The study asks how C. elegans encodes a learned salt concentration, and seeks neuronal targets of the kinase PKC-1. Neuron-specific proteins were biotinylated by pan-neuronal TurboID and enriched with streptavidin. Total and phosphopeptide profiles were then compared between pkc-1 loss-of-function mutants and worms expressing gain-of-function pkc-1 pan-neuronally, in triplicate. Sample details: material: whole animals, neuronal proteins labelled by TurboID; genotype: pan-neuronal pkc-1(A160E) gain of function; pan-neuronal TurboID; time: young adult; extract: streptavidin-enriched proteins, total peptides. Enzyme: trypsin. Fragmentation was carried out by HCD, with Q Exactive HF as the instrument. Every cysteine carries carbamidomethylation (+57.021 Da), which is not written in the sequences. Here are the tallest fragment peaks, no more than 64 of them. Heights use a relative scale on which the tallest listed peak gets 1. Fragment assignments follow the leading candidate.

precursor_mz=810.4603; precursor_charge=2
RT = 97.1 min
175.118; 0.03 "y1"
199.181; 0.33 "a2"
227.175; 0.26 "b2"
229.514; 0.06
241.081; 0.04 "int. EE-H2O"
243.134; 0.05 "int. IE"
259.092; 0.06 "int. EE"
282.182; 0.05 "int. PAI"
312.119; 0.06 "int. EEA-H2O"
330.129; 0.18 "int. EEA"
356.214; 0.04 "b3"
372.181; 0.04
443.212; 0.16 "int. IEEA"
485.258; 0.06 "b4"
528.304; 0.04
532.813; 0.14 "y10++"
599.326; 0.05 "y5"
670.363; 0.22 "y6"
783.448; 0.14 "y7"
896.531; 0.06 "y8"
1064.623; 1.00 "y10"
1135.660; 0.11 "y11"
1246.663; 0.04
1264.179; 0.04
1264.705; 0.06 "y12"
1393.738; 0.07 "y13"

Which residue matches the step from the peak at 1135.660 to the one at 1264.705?
Taking the difference yields 129.045, in agreement with glutamate (E), residue mass 129.043.

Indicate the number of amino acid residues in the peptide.
15 residues long.

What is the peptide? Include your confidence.
IIEEAPAIIASSHIR
Confidence: high, 99%
Lower-ranked matches: none found